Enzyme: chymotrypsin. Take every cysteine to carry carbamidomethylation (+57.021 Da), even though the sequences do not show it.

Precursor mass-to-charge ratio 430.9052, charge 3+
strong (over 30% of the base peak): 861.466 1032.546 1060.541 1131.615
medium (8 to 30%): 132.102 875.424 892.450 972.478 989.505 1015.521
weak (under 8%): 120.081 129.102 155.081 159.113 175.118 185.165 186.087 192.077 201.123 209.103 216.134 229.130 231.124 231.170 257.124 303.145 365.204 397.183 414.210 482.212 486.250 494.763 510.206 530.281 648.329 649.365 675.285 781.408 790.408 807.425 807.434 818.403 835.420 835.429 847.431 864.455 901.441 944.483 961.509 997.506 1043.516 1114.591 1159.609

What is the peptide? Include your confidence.
1. AHRQRGEGPAVL [0.99]

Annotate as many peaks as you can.
132.102  y1+
209.103  b2+
231.170  y2+
365.204  b3+
486.250  b9-H2O++
649.365  b5+
807.434  a7+
818.403  b7-NH3+
835.429  b7+
864.455  a8+
875.424  b8-NH3+
892.450  b8+
961.509  a9+
972.478  b9-NH3+
989.505  b9+
1032.546  a10+
1043.516  b10-NH3+
1060.541  b10+
1131.615  a11+
1159.609  b11+

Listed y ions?
y1 and y2.